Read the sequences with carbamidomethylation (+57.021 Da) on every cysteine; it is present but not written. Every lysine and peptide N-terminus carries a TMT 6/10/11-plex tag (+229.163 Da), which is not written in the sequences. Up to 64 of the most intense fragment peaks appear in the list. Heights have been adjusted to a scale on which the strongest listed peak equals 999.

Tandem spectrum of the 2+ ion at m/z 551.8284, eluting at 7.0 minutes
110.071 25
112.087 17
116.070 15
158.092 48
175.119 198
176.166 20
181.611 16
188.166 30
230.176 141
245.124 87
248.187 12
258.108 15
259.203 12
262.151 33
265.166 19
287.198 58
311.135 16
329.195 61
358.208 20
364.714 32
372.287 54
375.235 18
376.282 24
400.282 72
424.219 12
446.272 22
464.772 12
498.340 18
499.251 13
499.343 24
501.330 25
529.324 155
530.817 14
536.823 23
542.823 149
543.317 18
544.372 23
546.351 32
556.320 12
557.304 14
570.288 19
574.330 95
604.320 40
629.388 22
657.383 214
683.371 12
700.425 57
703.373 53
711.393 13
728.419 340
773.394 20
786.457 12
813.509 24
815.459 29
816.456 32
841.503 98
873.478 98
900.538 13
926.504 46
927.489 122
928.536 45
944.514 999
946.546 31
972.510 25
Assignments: 175.12 y1 +R; 262.15 y2 +S; 375.24 y3 +I; 446.27 y4 +A; 574.33 y5 +Q; 703.37 y6 +E; 816.46 y7 +I; 657.38 b4; 728.42 b5 +A; 841.50 b6 +I; 928.54 b7 +S; 158.09 y1-17; 245.12 y2-17; 358.21 y3-17; 556.32 y5-18; 557.30 y5-17; 711.39 b5-17; 900.54 a7; 542.82 parent-18^2+; 258.11 int. EQ; 112.09 imm. R-17
Leading candidate: GIEQAISR, probability 0.99
Modifications: only the fixed ones
Calculated monoisotopic mass: 1101.6345 Da
Matched intensity: 38%
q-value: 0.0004
Protein: Isocitrate lyase (aceA, P0A9G6)
Termini: one end was not made by the enzyme

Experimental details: The sample is from Escherichia coli. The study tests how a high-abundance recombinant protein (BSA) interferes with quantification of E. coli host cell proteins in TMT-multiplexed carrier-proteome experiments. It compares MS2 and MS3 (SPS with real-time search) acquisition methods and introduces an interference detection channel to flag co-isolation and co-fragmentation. The sample: strain: DH5-alpha; material: cell lysate digest; medium: LB broth. Digestion protease: trypsin. Instrument: Orbitrap Fusion; fragmentation: HCD.